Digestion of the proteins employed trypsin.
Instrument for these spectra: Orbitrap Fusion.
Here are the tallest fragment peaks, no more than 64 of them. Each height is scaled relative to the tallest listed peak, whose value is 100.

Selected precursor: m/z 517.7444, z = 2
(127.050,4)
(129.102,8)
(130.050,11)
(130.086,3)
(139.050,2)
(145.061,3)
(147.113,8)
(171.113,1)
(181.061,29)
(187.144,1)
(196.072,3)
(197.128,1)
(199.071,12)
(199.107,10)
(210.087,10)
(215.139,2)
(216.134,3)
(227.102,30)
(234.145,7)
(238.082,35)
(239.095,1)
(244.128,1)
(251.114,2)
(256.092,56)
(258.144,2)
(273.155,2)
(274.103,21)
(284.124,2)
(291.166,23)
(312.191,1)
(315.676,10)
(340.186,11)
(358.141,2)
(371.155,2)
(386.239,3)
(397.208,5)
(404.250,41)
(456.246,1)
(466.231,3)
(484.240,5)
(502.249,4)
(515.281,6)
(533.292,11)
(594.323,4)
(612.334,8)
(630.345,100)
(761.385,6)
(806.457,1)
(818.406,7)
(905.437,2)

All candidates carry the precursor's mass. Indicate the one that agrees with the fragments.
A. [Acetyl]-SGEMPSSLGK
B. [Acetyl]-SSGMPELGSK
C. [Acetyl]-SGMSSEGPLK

B, which is [Acetyl]-SSGMPELGSK. Totals of matched b and y ions: 4 for A, 12 for B and 5 for C.

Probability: 99%
Peak assignments: 127.050 [internal-SG-H2O]; 129.102 [y1-H2O]; 130.050 [b1]; 130.086 [y1-NH3]; 145.061 [internal-SG]; 147.113 [y1]; 171.113 [internal-LG]; 199.071 [b2-H2O]; 199.107 [internal-PE-CO]; 216.134 [y2-H2O]; 227.102 [internal-PE]; 234.145 [y2]; 256.092 [b3-H2O]; 258.144 [y5-H2O²⁺]; 273.155 [y3-H2O]; 274.103 [b3]; 291.166 [y3]; 315.676 [y6²⁺]; 340.186 [internal-PEL]; 358.141 [internal-MPE]; 386.239 [y4-H2O]; 397.208 [internal-PELG]; 404.250 [y4]; 484.240 [internal-PELGS]; 515.281 [y5-H2O]; 533.292 [y5]; 612.334 [y6-H2O]; 630.345 [y6]; 761.385 [y7]; 818.406 [y8]; 905.437 [y9]